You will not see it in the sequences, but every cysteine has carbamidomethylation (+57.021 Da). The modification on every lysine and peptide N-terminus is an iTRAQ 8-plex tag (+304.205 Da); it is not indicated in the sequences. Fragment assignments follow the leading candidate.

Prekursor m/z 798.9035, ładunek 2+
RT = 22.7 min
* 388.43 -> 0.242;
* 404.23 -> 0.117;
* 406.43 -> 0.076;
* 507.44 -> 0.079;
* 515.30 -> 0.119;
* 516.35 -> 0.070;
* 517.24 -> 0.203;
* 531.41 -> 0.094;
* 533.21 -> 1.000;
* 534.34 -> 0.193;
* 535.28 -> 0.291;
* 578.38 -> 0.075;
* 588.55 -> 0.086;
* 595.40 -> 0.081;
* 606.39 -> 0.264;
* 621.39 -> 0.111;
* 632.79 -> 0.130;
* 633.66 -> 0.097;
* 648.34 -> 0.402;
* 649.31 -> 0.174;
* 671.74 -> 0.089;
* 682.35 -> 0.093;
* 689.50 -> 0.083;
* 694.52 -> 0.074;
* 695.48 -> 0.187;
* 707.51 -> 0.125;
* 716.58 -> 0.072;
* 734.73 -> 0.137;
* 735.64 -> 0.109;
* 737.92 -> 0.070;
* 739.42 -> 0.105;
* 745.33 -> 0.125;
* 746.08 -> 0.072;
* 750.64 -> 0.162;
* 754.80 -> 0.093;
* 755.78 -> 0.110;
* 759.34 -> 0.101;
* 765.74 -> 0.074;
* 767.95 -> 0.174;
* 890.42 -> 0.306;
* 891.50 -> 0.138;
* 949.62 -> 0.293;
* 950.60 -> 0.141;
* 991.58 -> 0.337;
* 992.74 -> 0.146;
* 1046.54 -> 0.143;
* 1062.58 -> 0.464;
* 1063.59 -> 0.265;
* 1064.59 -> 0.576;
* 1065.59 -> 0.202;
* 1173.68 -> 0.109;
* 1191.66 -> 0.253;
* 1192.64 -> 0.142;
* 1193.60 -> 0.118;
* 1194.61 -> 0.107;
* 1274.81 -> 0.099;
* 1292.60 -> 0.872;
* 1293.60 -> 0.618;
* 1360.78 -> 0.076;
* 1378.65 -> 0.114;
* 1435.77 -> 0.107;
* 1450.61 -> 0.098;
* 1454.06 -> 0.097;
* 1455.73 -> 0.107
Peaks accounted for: 404.23 = y3, 533.21 = y4, 648.34 = y5, 890.42 = y7, 991.58 = y8, 1062.58 = y9, 1191.66 = y10, 406.43 = b1, 535.28 = b2, 606.39 = b3, 707.51 = b4, 949.62 = b6, 1064.59 = b7, 515.30 = y4-H2O, 759.34 = y6-H2O, 517.24 = b2-H2O, 689.50 = b4-H2O, 1046.54 = b7-H2O, 507.44 = a2, 578.38 = a3, 534.34 = y4 isotope, 649.31 = y5 isotope, 891.50 = y7 isotope, 950.60 = b6 isotope, 992.74 = y8 isotope, 1063.59 = y9 isotope, 1065.59 = b7 isotope, 1192.64 = y10 isotope
Possible peptides:
1) TEATLEDEQTR [almost certain, 99%]
Mods: only the fixed ones
Formula: C58[13C]7H109N18[15N]O27
Calculated monoisotopic mass: 1595.7945 Da
Matched intensity: 56%
Bond coverage: 7 of 10
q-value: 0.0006
Protein match: Ribosome-binding protein 1 (Rrbp1, F1M853)
Location: 1340-1350
Neutral mass: 1595.792 Da
Order taken from the database: L5-E6, Q9-R11

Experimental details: Species: Rattus rattus. Sample conditions: material: INS-1E insulinoma cells; strain: INS-1E. Proteolysis was carried out with trypsin. Note that the data were acquired on LTQ Orbitrap Velos with CID fragmentation. Fragment tolerance: 0.5 m/z.